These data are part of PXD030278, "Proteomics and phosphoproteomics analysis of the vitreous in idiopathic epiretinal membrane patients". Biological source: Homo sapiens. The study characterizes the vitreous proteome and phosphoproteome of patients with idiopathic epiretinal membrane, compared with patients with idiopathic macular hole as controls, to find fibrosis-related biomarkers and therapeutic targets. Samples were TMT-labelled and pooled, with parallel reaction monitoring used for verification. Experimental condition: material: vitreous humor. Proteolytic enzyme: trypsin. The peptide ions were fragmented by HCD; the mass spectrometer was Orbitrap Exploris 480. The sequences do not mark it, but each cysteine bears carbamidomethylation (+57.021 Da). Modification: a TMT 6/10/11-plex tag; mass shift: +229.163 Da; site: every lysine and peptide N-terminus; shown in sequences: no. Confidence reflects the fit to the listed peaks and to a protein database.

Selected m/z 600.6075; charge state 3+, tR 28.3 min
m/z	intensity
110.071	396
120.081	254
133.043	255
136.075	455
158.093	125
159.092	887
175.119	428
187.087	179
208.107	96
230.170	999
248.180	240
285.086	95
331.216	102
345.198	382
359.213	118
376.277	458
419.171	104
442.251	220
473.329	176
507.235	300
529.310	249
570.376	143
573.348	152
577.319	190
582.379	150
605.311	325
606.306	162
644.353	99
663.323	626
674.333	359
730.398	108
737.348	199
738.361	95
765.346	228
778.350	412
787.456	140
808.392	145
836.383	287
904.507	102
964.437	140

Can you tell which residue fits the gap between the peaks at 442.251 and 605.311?
The difference is 163.060, which corresponds to tyrosine (Y), residue mass 163.063.

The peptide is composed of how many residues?
A total of 13 residues.

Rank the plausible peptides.
DPYCAWDGVACTR - 99%

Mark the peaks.
tag ion = 230.170, immonium W = 159.092, y6+ = 663.323, immonium Y = 136.075, y1+ = 175.119, y7+ = 778.350, b1+ = 345.198, b3+ = 605.311, y4+ = 507.235, b5+ = 836.383, immonium C(cam) = 133.043, b4+ = 765.346, b2+ = 442.251, a4+ = 737.348, a3+ = 577.319, y5+ = 606.306, a5+ = 808.392, y8+ = 964.437, y1-NH3+ = 158.093, y3-NH3+ = 419.171

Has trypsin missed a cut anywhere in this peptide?
Zero missed sites.

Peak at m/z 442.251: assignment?
The identity of the m/z 442.251 peak is b2+: the first 2 residues (DP), charge 1+.

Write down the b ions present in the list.
b1, b2, b3, b4 and b5.

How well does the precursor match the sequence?
m/z (calc) = 600.6063; error = +2.0 ppm.